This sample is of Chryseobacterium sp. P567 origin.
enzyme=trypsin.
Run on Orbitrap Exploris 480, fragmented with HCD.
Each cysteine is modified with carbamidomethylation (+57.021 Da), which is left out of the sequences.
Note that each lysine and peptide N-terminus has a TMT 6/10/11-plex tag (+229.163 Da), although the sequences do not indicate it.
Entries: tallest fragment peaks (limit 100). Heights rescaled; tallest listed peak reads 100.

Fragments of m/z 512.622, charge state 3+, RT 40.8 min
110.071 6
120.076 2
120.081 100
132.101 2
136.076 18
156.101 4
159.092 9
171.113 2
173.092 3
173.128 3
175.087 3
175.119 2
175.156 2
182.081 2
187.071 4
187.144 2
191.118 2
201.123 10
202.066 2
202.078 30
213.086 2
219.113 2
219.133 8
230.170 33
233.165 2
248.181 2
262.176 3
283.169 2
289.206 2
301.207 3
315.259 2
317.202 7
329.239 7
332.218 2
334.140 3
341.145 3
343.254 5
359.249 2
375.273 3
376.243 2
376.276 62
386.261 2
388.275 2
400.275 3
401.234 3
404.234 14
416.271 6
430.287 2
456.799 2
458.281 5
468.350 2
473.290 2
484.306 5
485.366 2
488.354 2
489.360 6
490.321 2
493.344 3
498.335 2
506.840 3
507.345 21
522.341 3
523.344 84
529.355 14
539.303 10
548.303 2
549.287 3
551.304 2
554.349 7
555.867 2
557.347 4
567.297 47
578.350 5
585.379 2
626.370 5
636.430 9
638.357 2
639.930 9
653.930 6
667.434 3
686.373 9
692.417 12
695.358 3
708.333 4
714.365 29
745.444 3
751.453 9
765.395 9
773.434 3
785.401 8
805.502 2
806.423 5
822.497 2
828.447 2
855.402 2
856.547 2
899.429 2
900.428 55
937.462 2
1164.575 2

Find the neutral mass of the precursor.
1534.844 Da, obtained as 3 × (m/z − 1.00728).

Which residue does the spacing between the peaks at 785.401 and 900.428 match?
The step is 115.027; aspartate (D) has residue mass 115.027 and matches it.

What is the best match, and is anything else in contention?
* SSYFADIFK: 0.99

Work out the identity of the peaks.
* 376.276 = y_1
* 523.344 = y_2
* 262.176 = y_2^2
* 636.430 = y_3
* 751.453 = y_4
* 822.497 = y_5
* 317.202 = b_1
* 404.234 = b_2
* 567.297 = b_3
* 714.365 = b_4
* 785.401 = b_5
* 900.428 = b_6
* 359.249 = y_1-NH3
* 549.287 = b_3-H2O
* 289.206 = a_1
* 376.243 = a_2
* 539.303 = a_3
* 686.373 = a_4
* 187.071 = internal AD
* 191.118 = internal FA-CO
* 219.113 = internal FA
* 334.140 = internal FAD
* 120.081 = F immonium
* 136.076 = Y immonium
* 230.170 = tag ion

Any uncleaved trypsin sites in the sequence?
Count: 0.